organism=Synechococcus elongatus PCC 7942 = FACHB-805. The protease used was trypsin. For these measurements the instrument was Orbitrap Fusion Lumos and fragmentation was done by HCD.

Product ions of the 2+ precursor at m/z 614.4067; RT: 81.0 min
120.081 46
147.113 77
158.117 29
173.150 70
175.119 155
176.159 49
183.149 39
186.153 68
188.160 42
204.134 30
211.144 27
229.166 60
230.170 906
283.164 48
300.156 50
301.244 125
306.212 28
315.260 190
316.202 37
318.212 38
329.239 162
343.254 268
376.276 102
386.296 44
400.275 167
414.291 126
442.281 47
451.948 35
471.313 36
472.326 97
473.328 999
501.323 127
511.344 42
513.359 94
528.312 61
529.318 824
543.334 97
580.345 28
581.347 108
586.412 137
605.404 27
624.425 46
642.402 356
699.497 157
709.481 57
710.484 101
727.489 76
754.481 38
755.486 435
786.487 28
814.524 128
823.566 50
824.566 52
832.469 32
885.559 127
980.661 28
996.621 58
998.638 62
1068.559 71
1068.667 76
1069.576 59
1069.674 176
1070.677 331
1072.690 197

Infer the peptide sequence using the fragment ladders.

The precursor at m/z 614.4067 with charge 2+ has a neutral mass of 1226.799 Da.

y series, reading in from the C-terminus, initial value water plus a proton (19.018):
y1 376.276: +357.258 = K(+229.16)
y2 473.328: +97.052 = P
y3 586.412: +113.084 = L/I
y4 699.497: +113.085 = L/I
y5 814.524: +115.027 = D
y6 885.559: +71.035 = A
Taking the last y ion from MH+ leaves 342.25 = L/I with the terminal +229.16

Take a proton (1.007) as the start and read the b series from the N-terminus:
b1 343.254: +342.247 = L/I with the terminal +229.16
b2 414.291: +71.037 = A
b3 529.318: +115.027 = D
b4 642.402: +113.084 = L/I
b5 755.486: +113.084 = L/I
Remainder from the last b ion to MH+ minus water: 454.31 = possibly K(+229.16) + P

The matched peptide is [TMT6plex]-LADLLPK[TMT6plex], calculated mass 1226.800 Da. These steps cannot tell L from I.

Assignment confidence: very high, 99%
Annotation: y2 = 473.33 | intact tag = 230.17 | b3 = 529.32 | b5 = 755.49 | b4 = 642.40 | b1 = 343.25 | a1 = 315.26 | y4 = 699.50 | y3 = 586.41 | y5 = 814.52 | y6 = 885.56 | a3 = 501.32 | b2 = 414.29 | y1 = 376.28 | a5 = 727.49 | int. ADL = 300.16 | a2 = 386.30 | int. LP-CO = 183.15 | precursor-H2O^2+ = 605.40 | int. LP = 211.14